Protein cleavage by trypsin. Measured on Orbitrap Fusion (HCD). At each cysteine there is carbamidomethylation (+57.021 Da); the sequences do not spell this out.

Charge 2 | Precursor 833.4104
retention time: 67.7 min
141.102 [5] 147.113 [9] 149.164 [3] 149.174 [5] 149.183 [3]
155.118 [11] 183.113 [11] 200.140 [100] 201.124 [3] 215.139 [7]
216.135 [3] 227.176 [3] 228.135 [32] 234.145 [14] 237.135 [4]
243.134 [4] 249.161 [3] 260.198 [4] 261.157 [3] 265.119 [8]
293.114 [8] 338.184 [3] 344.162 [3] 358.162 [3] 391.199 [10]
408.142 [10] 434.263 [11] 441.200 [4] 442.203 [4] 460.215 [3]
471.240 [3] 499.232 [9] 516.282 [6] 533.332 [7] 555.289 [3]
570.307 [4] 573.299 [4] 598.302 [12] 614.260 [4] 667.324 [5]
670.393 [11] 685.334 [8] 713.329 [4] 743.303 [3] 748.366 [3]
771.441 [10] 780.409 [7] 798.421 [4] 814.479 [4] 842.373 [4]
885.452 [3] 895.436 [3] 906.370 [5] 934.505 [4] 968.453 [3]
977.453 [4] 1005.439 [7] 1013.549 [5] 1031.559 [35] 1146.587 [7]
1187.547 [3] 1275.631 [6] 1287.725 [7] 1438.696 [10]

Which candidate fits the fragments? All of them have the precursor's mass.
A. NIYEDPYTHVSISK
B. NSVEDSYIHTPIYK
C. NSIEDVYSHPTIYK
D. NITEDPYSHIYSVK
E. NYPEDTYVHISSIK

Chosen: A (NIYEDPYTHVSISK). Tally of matched b and y ions: 14 for A, 1 for B, 1 for C, 3 for D and 3 for E.

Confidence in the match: very strong, 99%
Marked peaks:
mz,ion
147.113,y1
183.113,int(SI-H2O)
200.140,a2
201.124,int(SI)
216.135,y2-H2O
228.135,b2
234.145,y2
237.135,int(HV)
265.119,int(YT)
293.114,int(YE)
338.184,int(THV)
391.199,b3
408.142,int(YED)
434.263,y4
499.232,int(PYTH)
516.282,y9 2+
533.332,y5
598.302,int(PYTHV)
670.393,y6
685.334,int(PYTHVS)
771.441,y7
934.505,y8
1013.549,y9-H2O
1031.559,y9
1146.587,y10
1275.631,y11
1438.696,y12